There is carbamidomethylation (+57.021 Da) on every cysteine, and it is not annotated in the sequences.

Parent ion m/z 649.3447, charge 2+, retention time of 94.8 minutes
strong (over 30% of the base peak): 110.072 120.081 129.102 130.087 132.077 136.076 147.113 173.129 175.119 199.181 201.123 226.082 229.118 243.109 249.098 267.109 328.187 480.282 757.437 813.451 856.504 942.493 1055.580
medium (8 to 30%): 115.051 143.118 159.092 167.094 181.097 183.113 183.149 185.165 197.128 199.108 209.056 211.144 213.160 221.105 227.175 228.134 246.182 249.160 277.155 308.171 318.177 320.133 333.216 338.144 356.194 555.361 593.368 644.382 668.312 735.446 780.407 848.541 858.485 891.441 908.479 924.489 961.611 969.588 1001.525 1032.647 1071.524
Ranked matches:
1) NQLEGYIFSVK: 99%
Modified residues: none | Calculated monoisotopic mass: 1296.6714 Da | Precursor mass error: +2.7 ppm | Share of listed intensity explained: 37% | Protein: Heat shock protein 70 (GEV33_009850, A0A8J6HEA0) | Protein positions: 524-534 | Protein's organism: Tenebrio molitor
Interpreted peaks: 120.081 imm. F; 129.102 y1-H2O; 130.087 y1-NH3; 136.076 imm. Y; 147.113 y1; 226.082 b2-NH3; 243.109 b2; 246.182 y2; 333.216 y3; 356.194 b3; 480.282 y4; 593.368 y5; 813.451 y7; 924.489 y8-H2O; 942.493 y8; 1055.580 y9
Looks chimeric with: IDVLVNNAGILR (2+, m/z 648.89): 175.119 y1; 229.118 b2; 328.187 b3; 757.437 y7; 856.504 y8; 969.588 y9

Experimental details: organism=Tenebrio molitor. Experimental condition: material: ovary; time: 1 days post-eclosion. Proteins were proteolysed with trypsin. The fragmentation method was HCD, and the measurements were made on Q Exactive HF.